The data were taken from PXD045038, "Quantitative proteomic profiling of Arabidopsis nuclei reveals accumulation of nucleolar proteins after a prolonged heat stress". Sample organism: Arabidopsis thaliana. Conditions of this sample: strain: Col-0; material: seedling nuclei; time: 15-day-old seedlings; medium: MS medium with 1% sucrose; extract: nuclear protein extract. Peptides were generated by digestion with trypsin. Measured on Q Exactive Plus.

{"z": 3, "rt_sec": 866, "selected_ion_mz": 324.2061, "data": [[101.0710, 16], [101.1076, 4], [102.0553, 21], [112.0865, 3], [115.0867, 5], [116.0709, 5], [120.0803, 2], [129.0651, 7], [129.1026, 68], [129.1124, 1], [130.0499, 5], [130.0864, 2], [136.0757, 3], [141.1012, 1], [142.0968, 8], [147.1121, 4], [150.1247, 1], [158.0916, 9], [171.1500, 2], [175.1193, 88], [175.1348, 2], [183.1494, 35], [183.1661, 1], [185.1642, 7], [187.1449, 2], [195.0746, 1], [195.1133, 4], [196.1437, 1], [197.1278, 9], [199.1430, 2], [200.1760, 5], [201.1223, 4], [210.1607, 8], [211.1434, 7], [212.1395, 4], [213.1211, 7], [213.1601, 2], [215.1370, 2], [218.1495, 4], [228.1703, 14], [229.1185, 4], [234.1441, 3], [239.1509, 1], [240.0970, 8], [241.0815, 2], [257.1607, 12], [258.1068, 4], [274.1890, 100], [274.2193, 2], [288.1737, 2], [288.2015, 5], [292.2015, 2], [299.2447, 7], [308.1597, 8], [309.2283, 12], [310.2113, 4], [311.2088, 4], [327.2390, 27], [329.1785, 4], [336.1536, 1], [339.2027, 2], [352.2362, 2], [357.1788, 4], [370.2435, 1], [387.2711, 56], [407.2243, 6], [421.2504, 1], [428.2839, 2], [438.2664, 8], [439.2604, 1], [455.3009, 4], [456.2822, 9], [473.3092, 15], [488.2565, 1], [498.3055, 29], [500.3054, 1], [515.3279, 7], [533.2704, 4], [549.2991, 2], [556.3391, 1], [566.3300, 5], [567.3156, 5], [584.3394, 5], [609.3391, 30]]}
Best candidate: KVVEQLVR (very high, 99%)
Molecular formula: C43H79N13O12; Theoretical neutral mass: 969.5971 Da; Mass error: -0.7 ppm; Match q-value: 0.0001; Precursor neutral mass: 969.596 Da
Peak assignments:
* 274.1890 = y2
* 175.1193 = y1
* 387.2711 = y3
* 498.3055 = y4-NH3
* 327.2390 = b3
* 102.0553 = immonium E
* 101.0710 = immonium Q
* 228.1703 = b2
* 257.1607 = y2-NH3
* 309.2283 = b3-H2O
* 158.0916 = y1-NH3
* 456.2822 = b4
* 210.1607 = b2-H2O
* 438.2664 = b4-H2O
* 240.0970 = int EQ-H2O
* 299.2447 = a3
* 185.1642 = int LV-CO
* 211.1434 = b2-NH3
* 515.3279 = y4
* 200.1760 = a2
* 584.3394 = b5
* 567.3156 = b5-NH3
* 566.3300 = b5-H2O
* 101.1076 = a1
* 310.2113 = b3-NH3
* 357.1788 = int VEQ
* 258.1068 = int EQ
* 229.1185 = int VE
* 201.1223 = int VE-CO
* 112.0865 = immonium R-NH3
* 213.1601 = int LV
* 199.1430 = int VV
* 428.2839 = a4
* 171.1500 = int VV-CO
* 370.2435 = y3-NH3
* 129.1124 = immonium R